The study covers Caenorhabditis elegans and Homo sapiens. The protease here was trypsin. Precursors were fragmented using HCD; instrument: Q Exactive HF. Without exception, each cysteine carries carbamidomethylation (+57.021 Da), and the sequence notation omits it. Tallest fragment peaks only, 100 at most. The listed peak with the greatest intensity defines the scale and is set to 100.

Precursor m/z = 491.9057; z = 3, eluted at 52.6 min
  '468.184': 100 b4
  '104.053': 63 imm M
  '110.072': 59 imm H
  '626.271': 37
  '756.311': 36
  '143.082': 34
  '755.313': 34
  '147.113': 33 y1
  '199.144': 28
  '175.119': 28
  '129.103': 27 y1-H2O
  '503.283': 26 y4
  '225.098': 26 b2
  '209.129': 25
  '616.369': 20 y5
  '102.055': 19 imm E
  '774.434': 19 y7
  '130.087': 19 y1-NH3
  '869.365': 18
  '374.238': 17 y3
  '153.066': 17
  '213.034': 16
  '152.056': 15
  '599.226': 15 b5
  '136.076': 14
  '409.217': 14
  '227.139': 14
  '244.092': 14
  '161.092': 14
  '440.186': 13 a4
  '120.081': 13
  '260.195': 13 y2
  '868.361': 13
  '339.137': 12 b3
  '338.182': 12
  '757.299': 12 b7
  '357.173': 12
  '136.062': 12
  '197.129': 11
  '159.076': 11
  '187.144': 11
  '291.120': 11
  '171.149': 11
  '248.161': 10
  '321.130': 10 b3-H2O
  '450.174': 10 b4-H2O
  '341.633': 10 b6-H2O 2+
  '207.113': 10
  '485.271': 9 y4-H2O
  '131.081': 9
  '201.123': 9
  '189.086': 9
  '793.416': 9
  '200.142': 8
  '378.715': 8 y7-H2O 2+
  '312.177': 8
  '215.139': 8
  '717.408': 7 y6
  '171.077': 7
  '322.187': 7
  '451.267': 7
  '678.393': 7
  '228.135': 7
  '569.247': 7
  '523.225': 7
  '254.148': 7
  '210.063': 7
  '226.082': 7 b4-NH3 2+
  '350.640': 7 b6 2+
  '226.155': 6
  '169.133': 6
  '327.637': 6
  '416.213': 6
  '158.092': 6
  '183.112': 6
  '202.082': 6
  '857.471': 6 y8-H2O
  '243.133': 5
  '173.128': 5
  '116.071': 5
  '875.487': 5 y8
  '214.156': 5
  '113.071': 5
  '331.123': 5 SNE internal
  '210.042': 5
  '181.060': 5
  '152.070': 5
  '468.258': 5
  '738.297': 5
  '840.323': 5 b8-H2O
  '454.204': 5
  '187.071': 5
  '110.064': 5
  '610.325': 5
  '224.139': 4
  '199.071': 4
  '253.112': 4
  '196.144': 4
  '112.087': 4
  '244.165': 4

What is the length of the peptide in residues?
13 residues long.

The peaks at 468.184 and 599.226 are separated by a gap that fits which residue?
The separation is 131.042, consistent with methionine (M) at residue mass 131.040.

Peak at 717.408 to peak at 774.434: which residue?
The distance between the peaks is 57.026, which fits the residue mass of glycine (G), 57.021.

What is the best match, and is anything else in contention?
* HSNEMTGTIENIK | 0.99

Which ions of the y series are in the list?
y1, y2, y3, y4, y5, y6, y7 and y8.

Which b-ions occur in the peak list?
b2, b3, b4, b5, b6 and b7.

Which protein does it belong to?
Uncharacterized protein C44B7.5 (C44B7.5, Q18594, Caenorhabditis elegans), residues 120 to 132.